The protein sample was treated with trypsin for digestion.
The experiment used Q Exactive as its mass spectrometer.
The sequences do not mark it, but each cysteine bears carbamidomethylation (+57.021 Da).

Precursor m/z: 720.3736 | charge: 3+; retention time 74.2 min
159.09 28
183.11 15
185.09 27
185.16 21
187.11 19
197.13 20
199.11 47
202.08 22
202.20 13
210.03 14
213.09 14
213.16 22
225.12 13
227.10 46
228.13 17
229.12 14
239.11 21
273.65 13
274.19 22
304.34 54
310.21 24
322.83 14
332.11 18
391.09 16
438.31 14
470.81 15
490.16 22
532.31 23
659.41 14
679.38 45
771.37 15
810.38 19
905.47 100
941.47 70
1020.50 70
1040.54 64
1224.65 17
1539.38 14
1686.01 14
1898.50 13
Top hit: KLPVICDDVVDPEFGTGAVK - 90%
Mods: only the fixed ones
Theoretical neutral mass: 2158.0980 Da
Error: +0.4 ppm
Cleavages seen: 7 of 19
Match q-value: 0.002
Residues whose order the peaks leave open: K1-V4, I5-D8, P12-E13, G15-K20
Annotation: y9 at 905.47; y10 at 1020.50; b8 at 941.47; b9 at 1040.54; y7 at 679.38; int LPV at 310.21; y6 at 532.31; int CDDV at 490.16; int GAV at 228.13; int CDD at 391.09; b4 at 438.31